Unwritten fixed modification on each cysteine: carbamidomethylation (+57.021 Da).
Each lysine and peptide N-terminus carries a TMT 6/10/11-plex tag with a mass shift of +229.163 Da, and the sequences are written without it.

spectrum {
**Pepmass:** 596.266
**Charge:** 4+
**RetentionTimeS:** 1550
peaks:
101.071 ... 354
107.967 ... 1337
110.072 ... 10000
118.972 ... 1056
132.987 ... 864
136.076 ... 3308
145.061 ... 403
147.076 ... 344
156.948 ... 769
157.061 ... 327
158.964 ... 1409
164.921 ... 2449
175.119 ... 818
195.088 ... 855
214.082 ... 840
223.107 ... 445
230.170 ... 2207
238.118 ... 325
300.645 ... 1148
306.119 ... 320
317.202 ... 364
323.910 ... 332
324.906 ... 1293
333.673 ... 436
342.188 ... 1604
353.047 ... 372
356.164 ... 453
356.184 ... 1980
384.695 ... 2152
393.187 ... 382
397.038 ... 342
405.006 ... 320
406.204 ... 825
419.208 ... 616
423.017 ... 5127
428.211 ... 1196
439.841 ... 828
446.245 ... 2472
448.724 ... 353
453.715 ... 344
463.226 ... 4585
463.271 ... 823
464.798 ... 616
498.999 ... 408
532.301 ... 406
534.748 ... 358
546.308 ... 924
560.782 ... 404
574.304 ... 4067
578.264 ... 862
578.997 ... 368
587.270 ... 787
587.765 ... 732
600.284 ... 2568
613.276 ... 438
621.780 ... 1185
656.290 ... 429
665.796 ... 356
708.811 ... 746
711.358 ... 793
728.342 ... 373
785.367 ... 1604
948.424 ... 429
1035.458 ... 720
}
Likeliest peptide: SEQHGSSSGSSSSYGQHGSGSR [near certain]
Modified residues: only the fixed ones; Molecular formula: C90[13C]4H145N32[15N]O40; Matched intensity: 65%; Backbone bonds with an ion: 15 of 21; Organism: Homo sapiens; Order not fixed by the main ion series: S7-S10, S19-S21
Fragment annotation:
ion	m/z
H immonium	110.072
y5	463.226
b3	574.304
Y immonium	136.076
y6	600.284
b2	446.245
cleaved tag	230.170
b5^2	384.695
b4^2	356.184
y8	785.367
b6^2	428.211
b11-H2O^2	621.780
y6^2	300.645
a3	546.308
b10-H2O^2	578.264
int HG	195.088
y4	406.204
y1	175.119
b4	711.358
b10^2	587.270
b13-H2O^2	708.811
y10	1035.458
b6-H2O^2	419.208
y7-NH3^2	356.164
y9	948.424
int GS	145.061
y8^2	393.187
y7	728.342
b1	317.202
b9-H2O^2	534.748
Q immonium	101.071

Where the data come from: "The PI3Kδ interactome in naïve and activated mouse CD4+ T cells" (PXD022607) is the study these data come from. Organism of origin: Mus musculus. Recorded for this sample: material: CD4+ T cell blasts; extract: streptavidin affinity purification; mixed: p110δ-AviTag vs control pull-down, unstimulated vs TCR-stimulated. The peptides come from proteins digested with trypsin. The instrument in this experiment was Q Exactive Plus; ions were fragmented by HCD.